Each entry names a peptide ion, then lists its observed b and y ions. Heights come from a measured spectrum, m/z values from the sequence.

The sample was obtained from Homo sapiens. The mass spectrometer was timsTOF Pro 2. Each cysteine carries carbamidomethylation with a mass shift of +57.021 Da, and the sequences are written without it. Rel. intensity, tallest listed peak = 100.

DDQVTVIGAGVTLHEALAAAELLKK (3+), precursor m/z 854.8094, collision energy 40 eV
MZ=1156.694|INT=13 = y11
MZ=1144.610|INT=23 = b23++
MZ=1102.654|INT=32 = y22++
MZ=1053.120|INT=80 = y21++
MZ=1027.651|INT=20 = y10
MZ=1002.596|INT=50 = y20++
MZ=956.614|INT=12 = y9
MZ=953.062|INT=100 = y19++
MZ=899.447|INT=48 = b9
MZ=896.520|INT=53 = y18++
MZ=868.009|INT=42 = y17++
MZ=843.530|INT=19 = y8
MZ=832.491|INT=50 = y16++
MZ=828.410|INT=36 = b8
MZ=803.980|INT=25 = y15++
MZ=771.388|INT=30 = b7
MZ=754.446|INT=43 = y14++
MZ=658.304|INT=32 = b6
MZ=559.236|INT=55 = b5
MZ=501.376|INT=45 = y4
MZ=458.188|INT=39 = b4
MZ=388.292|INT=24 = y3
MZ=359.120|INT=32 = b3
MZ=231.061|INT=39 = b2

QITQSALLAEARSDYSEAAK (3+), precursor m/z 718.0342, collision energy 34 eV
MZ=1012.518|INT=19 = y19++
MZ=955.976|INT=100 = y18++
MZ=905.453|INT=16 = y17++
MZ=870.384|INT=34 = y8
MZ=855.493|INT=11 = b8
MZ=841.423|INT=49 = y16++
MZ=797.907|INT=44 = y15++
MZ=762.389|INT=37 = y14++
MZ=705.847|INT=49 = y13++
MZ=613.786|INT=44 = y11++
MZ=505.262|INT=24 = y5

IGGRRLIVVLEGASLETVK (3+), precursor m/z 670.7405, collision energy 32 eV
MZ=933.489|INT=56 = y9
MZ=932.554|INT=100 = b18++
MZ=883.020|INT=91 = b17++
MZ=832.496|INT=46 = b16++
MZ=804.446|INT=21 = y8
MZ=711.433|INT=96 = b14++
MZ=667.917|INT=40 = b13++
MZ=632.398|INT=50 = b12++
MZ=589.356|INT=26 = y5
MZ=482.824|INT=55 = b9++
MZ=476.271|INT=38 = y4

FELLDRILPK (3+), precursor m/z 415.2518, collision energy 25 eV
MZ=854.546|INT=76 = y7
MZ=741.462|INT=66 = y6
MZ=548.840|INT=78 = y9++
MZ=484.319|INT=100 = y8++
MZ=427.777|INT=92 = y7++
MZ=357.250|INT=69 = y3
MZ=244.166|INT=90 = y2

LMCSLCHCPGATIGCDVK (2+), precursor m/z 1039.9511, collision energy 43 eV
MZ=1177.534|INT=100 = y11
MZ=1017.503|INT=62 = y10
MZ=902.368|INT=21 = b7
MZ=578.260|INT=28 = y5
MZ=521.239|INT=79 = y4

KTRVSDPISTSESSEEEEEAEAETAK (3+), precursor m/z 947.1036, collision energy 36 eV
MZ=1538.634|INT=28 = y14
MZ=1475.734|INT=26 = b14
MZ=1261.057|INT=50 = b23++
MZ=1196.535|INT=61 = b22++
MZ=1060.977|INT=61 = b19++
MZ=984.547|INT=70 = b9
MZ=848.400|INT=81 = y8
MZ=694.854|INT=64 = b13++
MZ=687.378|INT=37 = b6
MZ=651.338|INT=100 = b12++
MZ=648.320|INT=62 = y6
MZ=519.277|INT=52 = y5

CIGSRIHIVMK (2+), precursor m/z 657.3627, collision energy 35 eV
MZ=1167.613|INT=44 = b10
MZ=1153.687|INT=31 = y10
MZ=1040.603|INT=44 = y9
MZ=1036.572|INT=26 = b9
MZ=937.504|INT=44 = b8
MZ=824.420|INT=37 = b7
MZ=687.361|INT=29 = b6
MZ=627.365|INT=40 = y5
MZ=574.277|INT=28 = b5
MZ=490.306|INT=100 = y4
MZ=418.175|INT=33 = b4
MZ=278.153|INT=28 = y2